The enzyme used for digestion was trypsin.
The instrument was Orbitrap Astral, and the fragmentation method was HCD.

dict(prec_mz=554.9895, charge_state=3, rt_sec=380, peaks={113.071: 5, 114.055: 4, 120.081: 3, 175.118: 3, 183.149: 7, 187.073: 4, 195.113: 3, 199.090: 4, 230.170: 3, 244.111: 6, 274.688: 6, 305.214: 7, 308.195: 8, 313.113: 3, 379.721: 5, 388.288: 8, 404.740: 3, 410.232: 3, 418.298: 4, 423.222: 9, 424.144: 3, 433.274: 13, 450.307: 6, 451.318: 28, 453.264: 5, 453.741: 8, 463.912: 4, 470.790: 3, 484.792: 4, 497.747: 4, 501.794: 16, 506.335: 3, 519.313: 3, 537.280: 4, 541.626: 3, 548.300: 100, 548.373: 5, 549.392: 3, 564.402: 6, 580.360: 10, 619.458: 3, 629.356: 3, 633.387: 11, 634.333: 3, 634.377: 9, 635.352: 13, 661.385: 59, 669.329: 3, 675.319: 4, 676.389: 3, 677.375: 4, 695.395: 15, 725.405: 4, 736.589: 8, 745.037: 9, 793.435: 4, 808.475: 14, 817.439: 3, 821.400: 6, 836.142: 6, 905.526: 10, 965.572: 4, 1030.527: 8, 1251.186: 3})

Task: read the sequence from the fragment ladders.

Precursor m/z = 554.9895, charge = 3+, neutral mass = 1661.947 Da.

y ladder from the C-terminus, baseline water + proton = 19.018:
y1 451.318: +432.300 = K(+304.21)
y2 580.360: +129.042 = E
y3 695.395: +115.035 = D
y4 808.475: +113.080 = L/I
y5 905.526: +97.051 = P
From: last y ion; to: whole peptide (MH+); difference: 757.43 = residues left unassigned

b ions read from the N-terminal end; the starting point is a proton (1.007):
b1 433.274: +432.267 = Q with the terminal +304.21
b2 548.300: +115.026 = D
b3 661.385: +113.085 = L/I

From b 661.385, y 905.526 and the neutral mass: 97.05 = P

The matched sequence, [TMTpro]-QDLPPLDEK[TMTpro], has a theoretical mass of 1661.949 Da. These steps cannot tell L from I.

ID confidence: 0.99
Assigned peaks: 195.113 (internal PP), 305.214 (cleaved tag), 308.195 (internal LPP), 404.740 (y4²⁺), 423.222 (internal DLPP), 433.274 (b1), 451.318 (y1), 453.264 (y5²⁺), 501.794 (y6²⁺), 548.300 (b2), 580.360 (y2), 633.387 (a3), 661.385 (b3), 677.375 (y3-H2O), 695.395 (y3), 808.475 (y4), 905.526 (y5)